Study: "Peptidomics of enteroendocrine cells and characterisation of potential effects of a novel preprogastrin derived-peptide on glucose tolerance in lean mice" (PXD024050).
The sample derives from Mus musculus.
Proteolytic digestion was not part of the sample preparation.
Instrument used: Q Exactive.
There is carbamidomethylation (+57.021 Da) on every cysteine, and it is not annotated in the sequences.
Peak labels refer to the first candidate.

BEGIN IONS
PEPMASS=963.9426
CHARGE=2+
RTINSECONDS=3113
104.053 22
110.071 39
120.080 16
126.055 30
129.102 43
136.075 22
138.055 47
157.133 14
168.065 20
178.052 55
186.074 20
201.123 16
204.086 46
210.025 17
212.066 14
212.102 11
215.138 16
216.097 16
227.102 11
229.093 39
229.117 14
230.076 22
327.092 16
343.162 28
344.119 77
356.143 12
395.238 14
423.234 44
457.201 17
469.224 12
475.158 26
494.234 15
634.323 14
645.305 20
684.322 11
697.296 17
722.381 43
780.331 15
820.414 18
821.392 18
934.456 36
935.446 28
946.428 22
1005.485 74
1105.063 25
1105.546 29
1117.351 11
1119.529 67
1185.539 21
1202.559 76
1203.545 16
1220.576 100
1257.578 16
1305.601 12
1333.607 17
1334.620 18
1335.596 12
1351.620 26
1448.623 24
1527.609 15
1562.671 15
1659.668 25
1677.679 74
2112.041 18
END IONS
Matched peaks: 1220.576 (b11), 344.119 (NND internal), 1202.559 (b11-H2O), 1005.485 (b9), 1119.529 (b10), 423.234 (b4), 110.071 (immonium H), 229.093 (NN internal), 934.456 (b8), 343.162 (NDL internal), 1351.620 (b12), 475.158 (MNND internal), 1448.623 (b13-NH3), 230.076 (ND internal), 104.053 (immonium M), 820.414 (b7), 1334.620 (b12-H2O M+1), 457.201 (NNDL internal), 1333.607 (b12-H2O), 1203.545 (b11-NH3), 215.138 (y2-H2O), 216.097 (NT internal), 201.123 (DL-CO internal), 1562.671 (b14-NH3), 395.238 (a4), 634.323 (b6), 229.117 (DL internal), 157.133 (a2), 212.102 (PN internal)
Candidate sequences:
  AITHPNWNANTMNNDLT: 99%
Calculated mass: 1925.8690 Da; Matched intensity: 53%; Cleavages seen: 8 of 16; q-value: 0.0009; Protein match: Chymopasin (Ctrl, Q9ER05); Position in protein: 107-123; Measured neutral mass: 1925.871 Da